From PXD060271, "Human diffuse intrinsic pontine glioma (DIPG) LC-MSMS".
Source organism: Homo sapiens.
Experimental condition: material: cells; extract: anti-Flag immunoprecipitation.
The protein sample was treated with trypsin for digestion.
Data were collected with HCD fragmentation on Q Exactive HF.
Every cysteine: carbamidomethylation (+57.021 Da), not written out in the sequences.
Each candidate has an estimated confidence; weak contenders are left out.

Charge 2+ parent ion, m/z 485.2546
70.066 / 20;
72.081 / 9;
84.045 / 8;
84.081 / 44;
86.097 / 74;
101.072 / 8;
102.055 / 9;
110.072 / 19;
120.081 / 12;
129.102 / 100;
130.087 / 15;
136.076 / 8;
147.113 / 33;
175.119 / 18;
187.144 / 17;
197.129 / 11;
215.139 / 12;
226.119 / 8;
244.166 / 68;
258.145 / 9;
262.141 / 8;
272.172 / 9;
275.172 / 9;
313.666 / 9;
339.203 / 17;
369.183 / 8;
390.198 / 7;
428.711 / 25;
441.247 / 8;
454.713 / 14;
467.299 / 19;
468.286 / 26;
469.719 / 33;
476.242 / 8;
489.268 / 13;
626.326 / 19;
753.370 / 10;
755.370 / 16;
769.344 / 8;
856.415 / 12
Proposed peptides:
#1 LTEHVQDK (confidence 99%)
Mods: none; Elemental formula: C41H68N12O15; Calculated mass: 968.4927 Da; Mass error: +2.0 ppm; Share of listed intensity explained: 61%; Backbone bonds with an ion: 7 of 7; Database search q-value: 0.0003; Measured neutral mass: 968.495 Da
Peak identities:
72.081 immonium V
84.045 immonium E-H2O
84.081 immonium K-NH3
86.097 immonium L/I
101.072 immonium Q
102.055 immonium E
110.072 immonium H
129.102 y1-H2O
130.087 y1-NH3
147.113 y1
187.144 a2
197.129 b2-H2O
215.139 b2
262.141 y2
313.666 y5²⁺
369.183 y6-H2O²⁺
390.198 y3
428.711 y7²⁺
489.268 y4
626.326 y5
755.370 y6
856.415 y7